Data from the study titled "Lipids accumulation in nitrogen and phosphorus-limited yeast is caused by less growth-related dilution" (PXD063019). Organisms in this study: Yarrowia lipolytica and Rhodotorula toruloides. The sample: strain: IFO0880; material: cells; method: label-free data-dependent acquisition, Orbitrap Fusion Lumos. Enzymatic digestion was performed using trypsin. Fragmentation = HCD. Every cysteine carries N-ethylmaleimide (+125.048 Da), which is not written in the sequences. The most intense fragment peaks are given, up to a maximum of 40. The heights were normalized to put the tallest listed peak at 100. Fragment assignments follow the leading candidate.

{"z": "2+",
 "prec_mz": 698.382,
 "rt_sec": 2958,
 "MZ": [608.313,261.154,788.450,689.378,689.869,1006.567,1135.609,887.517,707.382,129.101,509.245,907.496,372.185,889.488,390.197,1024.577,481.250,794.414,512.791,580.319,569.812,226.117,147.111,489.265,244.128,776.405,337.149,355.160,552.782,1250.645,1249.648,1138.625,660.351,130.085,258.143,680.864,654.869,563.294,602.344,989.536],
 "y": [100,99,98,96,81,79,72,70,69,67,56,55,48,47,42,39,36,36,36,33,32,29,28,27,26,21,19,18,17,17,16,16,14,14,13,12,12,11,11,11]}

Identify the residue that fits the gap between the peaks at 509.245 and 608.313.
The separation is 99.068, consistent with valine (V) at residue mass 99.068.

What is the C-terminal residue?
Lysine (K).

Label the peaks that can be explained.
147.111: y1, 261.154: y2, 390.197: y3, 489.265: y4, 602.344: y5, 689.378: y6, 788.450: y7, 887.517: y8, 1024.577: y9, 512.791: y9^2, 1138.625: y10, 569.812: y10^2, 654.869: y12^2, 258.143: b3, 372.185: b4, 509.245: b5, 608.313: b6, 707.382: b7, 794.414: b8, 907.496: b9, 1006.567: b10, 1135.609: b11, 1249.648: b12, 129.101: y1-H2O, 130.085: y1-NH3, 244.128: y2-NH3, 355.160: b4-NH3, 776.405: b8-H2O, 889.488: b9-H2O, 989.536: b10-NH3, 481.250: a5, 580.319: a6, 689.869: p-NH3^2, 1250.645: b12 isotope

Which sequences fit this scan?
1) SGLNHVVSLVENK (confidence 99%)

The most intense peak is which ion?
The signal at m/z 608.313 corresponds to b6, namely the first 6 residues (SGLNHV), charge 1+.

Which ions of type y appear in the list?
y1, y2, y3, y4, y5, y6, y7, y8, y9, y10 and y12.

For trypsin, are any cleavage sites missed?
No missed cleavages.